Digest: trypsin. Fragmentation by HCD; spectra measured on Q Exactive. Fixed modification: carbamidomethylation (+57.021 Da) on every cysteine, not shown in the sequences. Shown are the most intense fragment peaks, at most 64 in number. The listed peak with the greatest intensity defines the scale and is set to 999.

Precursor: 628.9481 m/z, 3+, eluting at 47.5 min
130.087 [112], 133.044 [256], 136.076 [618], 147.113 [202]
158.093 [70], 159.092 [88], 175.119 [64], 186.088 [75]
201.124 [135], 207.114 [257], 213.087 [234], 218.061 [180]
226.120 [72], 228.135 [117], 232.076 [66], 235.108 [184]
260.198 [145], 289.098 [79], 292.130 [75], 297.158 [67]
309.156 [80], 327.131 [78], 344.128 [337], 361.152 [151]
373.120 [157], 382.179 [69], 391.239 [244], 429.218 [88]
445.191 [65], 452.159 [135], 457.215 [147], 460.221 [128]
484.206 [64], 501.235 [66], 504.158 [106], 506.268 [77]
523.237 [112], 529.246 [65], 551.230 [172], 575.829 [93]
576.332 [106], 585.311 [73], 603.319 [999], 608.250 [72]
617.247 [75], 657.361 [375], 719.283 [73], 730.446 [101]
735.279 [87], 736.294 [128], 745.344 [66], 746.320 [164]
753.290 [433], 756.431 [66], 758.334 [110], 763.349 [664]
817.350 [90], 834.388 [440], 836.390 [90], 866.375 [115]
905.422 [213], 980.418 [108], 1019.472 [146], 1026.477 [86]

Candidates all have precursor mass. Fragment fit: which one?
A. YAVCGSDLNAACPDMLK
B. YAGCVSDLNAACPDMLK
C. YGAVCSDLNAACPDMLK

It's B: YAGCVSDLNAACPDMLK. The matched b and y ions number 15 for A, 17 for B and 15 for C.

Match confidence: 0.99
Peaks accounted for:
m/z 130.09: y1-NH3
m/z 133.04: imm(C(cam))
m/z 136.08: imm(Y)
m/z 147.11: y1
m/z 158.09: internal-NA-CO
m/z 186.09: internal-NA
m/z 207.11: a2
m/z 213.09: internal-PD
m/z 228.14: internal-LN
m/z 232.08: internal-AC
m/z 235.11: b2
m/z 260.20: y2
m/z 289.10: internal-AGC
m/z 292.13: b3
m/z 344.13: internal-PDM
m/z 373.12: internal-CPD
m/z 382.18: y6++
m/z 391.24: y3
m/z 452.16: b4
m/z 457.22: internal-PDML
m/z 501.24: y9-H2O++
m/z 504.16: internal-CPDM
m/z 506.27: y4
m/z 523.24: a5
m/z 551.23: b5
m/z 585.31: y5-H2O
m/z 603.32: y5
m/z 735.28: b7-H2O
m/z 745.34: y6-H2O
m/z 746.32: y6-NH3
m/z 753.29: b7
m/z 763.35: y6
m/z 834.39: y7
m/z 866.38: b8
m/z 905.42: y8
m/z 980.42: b9
m/z 1019.47: y9
Probably co-isolated: CGINYQPPTVVPGGDLAK, charge 3, m/z 629.32; its peaks: b2 218.06, b4 445.19, b5 608.25, y7 657.36, y8 756.43